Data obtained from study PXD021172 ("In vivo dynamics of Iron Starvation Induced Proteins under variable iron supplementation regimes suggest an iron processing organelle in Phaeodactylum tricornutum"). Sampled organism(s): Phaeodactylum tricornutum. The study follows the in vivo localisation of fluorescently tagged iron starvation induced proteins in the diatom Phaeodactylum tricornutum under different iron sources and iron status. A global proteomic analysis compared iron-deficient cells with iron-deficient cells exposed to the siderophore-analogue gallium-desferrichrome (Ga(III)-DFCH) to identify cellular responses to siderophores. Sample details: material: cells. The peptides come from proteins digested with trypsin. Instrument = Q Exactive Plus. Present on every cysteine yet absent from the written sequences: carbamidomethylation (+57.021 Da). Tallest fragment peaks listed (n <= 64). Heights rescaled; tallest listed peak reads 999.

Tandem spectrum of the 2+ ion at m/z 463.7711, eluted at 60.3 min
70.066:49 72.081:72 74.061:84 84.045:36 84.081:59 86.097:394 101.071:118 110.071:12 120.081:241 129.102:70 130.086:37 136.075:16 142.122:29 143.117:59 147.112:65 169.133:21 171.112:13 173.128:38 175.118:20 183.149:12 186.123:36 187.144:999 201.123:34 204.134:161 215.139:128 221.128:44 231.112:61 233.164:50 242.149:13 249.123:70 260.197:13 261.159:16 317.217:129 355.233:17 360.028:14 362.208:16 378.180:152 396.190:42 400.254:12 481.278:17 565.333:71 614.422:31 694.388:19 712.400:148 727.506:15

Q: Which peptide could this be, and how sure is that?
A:
1. TLFTFLGK 0.99

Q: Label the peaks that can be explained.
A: 74.061 a(1), 84.081 K-17 immonium, 86.097 L/I immonium, 120.081 F immonium, 129.102 y(1)-18, 130.086 y(1)-17, 143.117 int(LG-28), 147.112 y(1), 171.112 int(LG), 186.123 y(2)-18, 187.144 a(2), 204.134 y(2), 215.139 b(2), 221.128 int(FT-28), 231.112 int(FT-18), 233.164 int(LF-28), 249.123 int(FT), 261.159 int(LF), 317.217 y(3), 362.208 b(3), 378.180 int(FTF-18), 396.190 int(FTF), 565.333 y(5), 694.388 y(6)-18, 712.400 y(6)

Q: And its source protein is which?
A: Clu domain-containing protein (PHATRDRAFT_43732, B7FT97), residues 1434 to 1441.